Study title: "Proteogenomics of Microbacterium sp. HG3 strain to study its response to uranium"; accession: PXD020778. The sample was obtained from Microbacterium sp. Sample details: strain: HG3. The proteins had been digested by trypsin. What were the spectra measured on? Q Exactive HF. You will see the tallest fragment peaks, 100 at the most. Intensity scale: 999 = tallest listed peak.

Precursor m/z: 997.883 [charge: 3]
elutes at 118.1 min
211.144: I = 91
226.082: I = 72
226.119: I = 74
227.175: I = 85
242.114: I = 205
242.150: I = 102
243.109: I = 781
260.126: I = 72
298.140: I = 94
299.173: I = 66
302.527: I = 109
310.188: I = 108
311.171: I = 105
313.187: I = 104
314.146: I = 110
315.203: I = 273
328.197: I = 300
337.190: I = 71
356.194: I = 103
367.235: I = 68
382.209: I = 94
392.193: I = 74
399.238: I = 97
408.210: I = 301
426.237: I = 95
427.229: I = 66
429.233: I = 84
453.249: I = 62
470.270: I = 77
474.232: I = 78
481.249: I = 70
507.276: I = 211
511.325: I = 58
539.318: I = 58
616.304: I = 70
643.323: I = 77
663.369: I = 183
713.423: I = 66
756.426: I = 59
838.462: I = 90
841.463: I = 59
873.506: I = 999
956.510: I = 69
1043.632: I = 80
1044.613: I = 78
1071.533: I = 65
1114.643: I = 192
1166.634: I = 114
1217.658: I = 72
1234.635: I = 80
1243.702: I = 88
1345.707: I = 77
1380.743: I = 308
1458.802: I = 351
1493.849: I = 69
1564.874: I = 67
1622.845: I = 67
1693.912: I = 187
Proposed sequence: GQGIAAYPGSLALVEALHEAGIPLGVVSSSK, probability 90%
PTMs: none
Chemical formula: C134H219N35O42
Monoisotopic mass: 2990.6077 Da
Matched intensity: 68%
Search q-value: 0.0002
Matched peaks: y4 (408.210) | y5 (507.276) | y7 (663.369) | y9 (873.506) | y12 (1114.643) | y13 (1243.702) | y14 (1380.743) | y15 (1493.849) | y16 (1564.874) | y17 (1693.912) | b3 (243.109) | b4 (356.194) | b5 (427.229) | y17-H2O++ (838.462) | y30-H2O++ (1458.802) | b3-NH3 (226.082) | b6-NH3 (481.249) | b7-H2O (643.323) | a4 (328.197) | a5 (399.238) | IP internal (211.144) | PGS internal (242.114) | GIA internal (242.150) | QGI internal (299.173) | GIAA internal (313.187) | PLGV internal (367.235) | PGSLA internal (426.237) | PGSLAL internal (539.318)